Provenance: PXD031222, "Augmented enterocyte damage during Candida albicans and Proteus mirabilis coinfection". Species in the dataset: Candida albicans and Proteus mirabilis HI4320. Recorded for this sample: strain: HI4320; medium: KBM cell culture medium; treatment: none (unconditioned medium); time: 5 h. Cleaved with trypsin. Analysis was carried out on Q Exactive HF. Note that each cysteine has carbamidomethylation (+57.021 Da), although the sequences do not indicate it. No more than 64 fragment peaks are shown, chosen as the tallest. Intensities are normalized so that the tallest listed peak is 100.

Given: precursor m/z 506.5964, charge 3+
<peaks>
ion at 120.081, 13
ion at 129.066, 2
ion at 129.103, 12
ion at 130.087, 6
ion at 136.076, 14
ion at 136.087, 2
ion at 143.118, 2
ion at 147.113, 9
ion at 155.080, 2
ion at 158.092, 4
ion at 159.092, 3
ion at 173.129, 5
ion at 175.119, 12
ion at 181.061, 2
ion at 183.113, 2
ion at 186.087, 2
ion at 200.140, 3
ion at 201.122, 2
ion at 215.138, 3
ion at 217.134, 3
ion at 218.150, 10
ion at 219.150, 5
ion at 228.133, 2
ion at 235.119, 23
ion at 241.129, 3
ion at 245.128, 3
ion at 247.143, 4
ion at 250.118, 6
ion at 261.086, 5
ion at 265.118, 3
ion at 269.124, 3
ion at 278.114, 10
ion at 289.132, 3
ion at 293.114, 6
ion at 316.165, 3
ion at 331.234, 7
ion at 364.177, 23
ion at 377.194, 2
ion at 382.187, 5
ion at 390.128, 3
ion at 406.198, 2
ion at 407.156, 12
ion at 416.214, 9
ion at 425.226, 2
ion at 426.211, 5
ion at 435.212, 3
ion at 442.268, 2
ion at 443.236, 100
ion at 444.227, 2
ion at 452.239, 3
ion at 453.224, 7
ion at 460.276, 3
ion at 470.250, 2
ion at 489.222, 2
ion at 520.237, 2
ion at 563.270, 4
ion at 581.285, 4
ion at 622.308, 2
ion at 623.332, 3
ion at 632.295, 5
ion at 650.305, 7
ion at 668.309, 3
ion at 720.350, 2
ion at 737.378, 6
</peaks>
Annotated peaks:
- 147.113: y1
- 218.150: y2
- 331.234: y3
- 460.276: y4
- 623.332: y5
- 737.378: y6
- 235.119: b2
- 382.187: b3
- 453.224: b4
- 581.285: b5
- 668.309: b6
- 129.103: y1-H2O
- 130.087: y1-NH3
- 200.140: y2-H2O
- 201.122: y2-NH3
- 442.268: y4-H2O
- 720.350: y6-NH3
- 364.177: b3-H2O
- 435.212: b4-H2O
- 563.270: b5-H2O
- 650.305: b6-H2O
- 425.226: a4
- 316.165: int PFA
- 406.198: int YEI
- 407.156: int NYE
- 444.227: int PFAQ
- 520.237: int LNYE
- 120.081: imm. F
- 136.076: imm. Y
Peptide matches:
* HPFAQSLNYEIAK: 99%
Modified residues: none; Precursor error: -0.0 ppm; Share of listed intensity explained: 46%; From protein: Phosphate acetyltransferase (pta, B4EZE0); Location: 114-126; Protein's organism: Proteus mirabilis; Order not fixed by the main ion series: H1-P2